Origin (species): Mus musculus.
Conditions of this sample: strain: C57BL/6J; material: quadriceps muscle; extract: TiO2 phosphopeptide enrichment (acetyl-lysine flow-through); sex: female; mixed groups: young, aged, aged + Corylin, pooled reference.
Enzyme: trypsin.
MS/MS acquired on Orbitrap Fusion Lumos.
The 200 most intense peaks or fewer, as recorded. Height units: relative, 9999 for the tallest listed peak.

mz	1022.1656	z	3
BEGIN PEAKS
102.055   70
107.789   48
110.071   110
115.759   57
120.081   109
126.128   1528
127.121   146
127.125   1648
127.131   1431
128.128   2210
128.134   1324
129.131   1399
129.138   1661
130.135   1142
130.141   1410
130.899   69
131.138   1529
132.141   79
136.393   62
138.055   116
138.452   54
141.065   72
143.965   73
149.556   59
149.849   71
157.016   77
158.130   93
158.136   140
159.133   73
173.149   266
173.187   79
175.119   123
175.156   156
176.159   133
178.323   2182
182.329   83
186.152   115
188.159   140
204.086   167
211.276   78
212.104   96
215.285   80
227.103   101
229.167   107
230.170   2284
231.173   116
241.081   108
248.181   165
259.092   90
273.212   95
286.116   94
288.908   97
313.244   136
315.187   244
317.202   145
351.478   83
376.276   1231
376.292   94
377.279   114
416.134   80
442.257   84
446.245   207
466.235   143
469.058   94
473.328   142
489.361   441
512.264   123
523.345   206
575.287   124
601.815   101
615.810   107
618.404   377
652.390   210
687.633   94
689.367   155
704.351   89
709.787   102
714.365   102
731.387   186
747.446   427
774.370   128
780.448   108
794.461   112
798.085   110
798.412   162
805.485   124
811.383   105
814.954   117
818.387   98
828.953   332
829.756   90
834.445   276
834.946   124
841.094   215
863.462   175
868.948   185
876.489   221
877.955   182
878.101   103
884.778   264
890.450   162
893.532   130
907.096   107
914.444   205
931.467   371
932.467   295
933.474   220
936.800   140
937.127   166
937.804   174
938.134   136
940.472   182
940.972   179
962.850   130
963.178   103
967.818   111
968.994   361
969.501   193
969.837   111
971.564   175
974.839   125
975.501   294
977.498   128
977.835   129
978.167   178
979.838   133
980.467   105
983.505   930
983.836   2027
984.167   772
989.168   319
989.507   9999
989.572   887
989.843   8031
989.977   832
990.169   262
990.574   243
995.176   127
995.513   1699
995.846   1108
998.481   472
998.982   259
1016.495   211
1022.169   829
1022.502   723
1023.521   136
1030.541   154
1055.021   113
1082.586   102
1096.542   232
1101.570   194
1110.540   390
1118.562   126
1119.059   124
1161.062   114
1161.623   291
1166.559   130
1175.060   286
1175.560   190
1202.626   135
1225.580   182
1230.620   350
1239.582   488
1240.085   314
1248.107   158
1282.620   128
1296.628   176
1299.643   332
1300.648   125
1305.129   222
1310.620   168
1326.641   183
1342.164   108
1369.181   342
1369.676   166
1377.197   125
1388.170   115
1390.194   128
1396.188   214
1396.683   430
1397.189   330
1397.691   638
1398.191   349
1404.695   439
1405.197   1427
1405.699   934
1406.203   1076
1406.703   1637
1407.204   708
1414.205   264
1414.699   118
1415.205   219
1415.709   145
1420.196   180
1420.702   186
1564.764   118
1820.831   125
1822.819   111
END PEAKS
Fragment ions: 102.055: E immonium, 126.128: reporter ion, 127.121: reporter ion, 127.125: reporter ion, 127.131: reporter ion, 128.128: reporter ion, 128.134: reporter ion, 129.131: reporter ion, 129.138: reporter ion, 130.135: reporter ion, 130.141: reporter ion, 131.138: reporter ion, 132.141: reporter ion isotope, 230.170: whole tag, 231.173: whole tag isotope, 241.081: internal-EE-18, 259.092: internal-EE, 317.202: b1, 376.276: y1, 377.279: y1 isotope, 446.245: b2, 466.235: b6^2, 489.361: y2, 575.287: b3, 615.810: b9^2, 618.404: y3, 714.365: b4-17, 731.387: b4, 747.446: y4, 828.953: b11-98^2, 834.445: y10^2, 834.946: y10^2 isotope, 876.489: y5, 914.444: b6-17, 931.467: b6, 932.467: b6 isotope, 933.474: b6 2nd isotope, 968.994: y13-98^2, 969.501: y13-98^2 isotope, 971.564: y6-18, 989.507: prec-98^3, 989.572: y6, 989.843: prec-98^3 isotope, 990.169: prec-98^3 2nd isotope, 1016.495: prec-17^3, 1022.169: prec^3, 1022.502: prec^3 isotope, 1030.541: b7, 1101.570: b8, 1110.540: b16-98^2, 1118.562: y16-98^2, 1119.059: y16-98^2 isotope, 1161.623: y8, 1175.060: b17-98^2, 1175.560: b17-98^2 isotope, 1202.626: a9, 1230.620: b9, 1239.582: b18-98^2, 1240.085: b18-98^2 isotope, 1299.643: b10-98, 1300.648: b10-98 isotope, 1310.620: y9
Possible sequences:
#1 [TMT6plex]-SEERAEVAES[Phospho]K[TMT6plex]C[Methylthio]GDLEEELK[TMT6plex]: very high, 99%
PTMs: a TMT 6/10/11-plex tag on the N-terminus, phosphorylation on S10, a TMT 6/10/11-plex tag on K11, methylthio (MMTS) blocking on C12 and a TMT 6/10/11-plex tag on K20; Molecular formula: C116[13C]12H214N28[15N]3O48PS2; Monoisotopic mass: 3063.4750 Da; Precursor error: -0.0 ppm; Backbone bonds with an ion: 17 of 19; From protein: Tropomyosin beta chain (Tpm2, P58774); Taxon: Mus musculus